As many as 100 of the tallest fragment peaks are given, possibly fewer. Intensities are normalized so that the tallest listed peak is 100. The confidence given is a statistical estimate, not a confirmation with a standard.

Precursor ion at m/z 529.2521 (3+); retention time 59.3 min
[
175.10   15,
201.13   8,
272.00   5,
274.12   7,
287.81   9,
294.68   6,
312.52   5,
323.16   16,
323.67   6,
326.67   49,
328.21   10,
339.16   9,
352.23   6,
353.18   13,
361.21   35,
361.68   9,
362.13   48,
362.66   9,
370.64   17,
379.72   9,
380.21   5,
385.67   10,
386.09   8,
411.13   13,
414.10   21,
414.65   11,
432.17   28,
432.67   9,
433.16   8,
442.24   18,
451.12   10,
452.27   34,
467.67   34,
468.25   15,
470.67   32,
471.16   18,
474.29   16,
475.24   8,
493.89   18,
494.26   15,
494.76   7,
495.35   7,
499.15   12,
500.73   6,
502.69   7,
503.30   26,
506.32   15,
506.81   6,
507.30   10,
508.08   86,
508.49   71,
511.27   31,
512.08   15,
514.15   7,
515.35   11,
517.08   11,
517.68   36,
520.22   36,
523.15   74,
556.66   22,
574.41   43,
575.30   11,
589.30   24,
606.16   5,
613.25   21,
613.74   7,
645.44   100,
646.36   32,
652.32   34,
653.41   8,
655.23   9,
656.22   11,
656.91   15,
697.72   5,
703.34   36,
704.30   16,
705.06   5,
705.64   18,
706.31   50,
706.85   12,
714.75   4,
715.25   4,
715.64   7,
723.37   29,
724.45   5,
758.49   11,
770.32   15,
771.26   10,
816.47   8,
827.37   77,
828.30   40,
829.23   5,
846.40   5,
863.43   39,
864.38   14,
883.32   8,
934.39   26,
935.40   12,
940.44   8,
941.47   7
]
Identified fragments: y(1) (175.10), y(5)(2+) (352.23), y(2) (361.21), y(6)(2+) (432.17), b(5)(2+) (442.24), b(1) (452.27), y(7)(2+) (467.67), y(3) (474.29), b(6)(2+) (499.15), b(7)(2+) (556.66), y(4) (589.30), b(8)(2+) (613.25), b(3) (652.32), b(3)+i (653.41), y(5) (703.34), y(5)+i (704.30), b(9)(2+) (706.31), b(4) (723.37), b(4)+i (724.45), y(6) (863.43), y(6)+i (864.38), b(5) (883.32), y(7) (934.39), y(7)+i (935.40)
Best hit: [TMTpro]-M[Oxidation]AEAC[Carbamidomethyl]NDLWR
Confidence in the match: confident, 99%
Protein: DUF3830 domain-containing protein (KY5_2971c, A0A291Q8F8) | Protein's organism: Streptomyces formicae | Neutral mass: 1584.734 Da | Stretches of unproven order: A2-E3

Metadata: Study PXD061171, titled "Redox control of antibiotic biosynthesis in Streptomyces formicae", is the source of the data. The sample analysed here came from Streptomyces formicae. Experimental condition: material: whole-cell biomass; medium: SFM agar; time: 5 days growth. Peptides were produced with trypsin as the protease. The fragmentation method was CID, and the measurements were made on Orbitrap Eclipse. Fragments were measured at unit resolution, so match them within 0.5 m/z.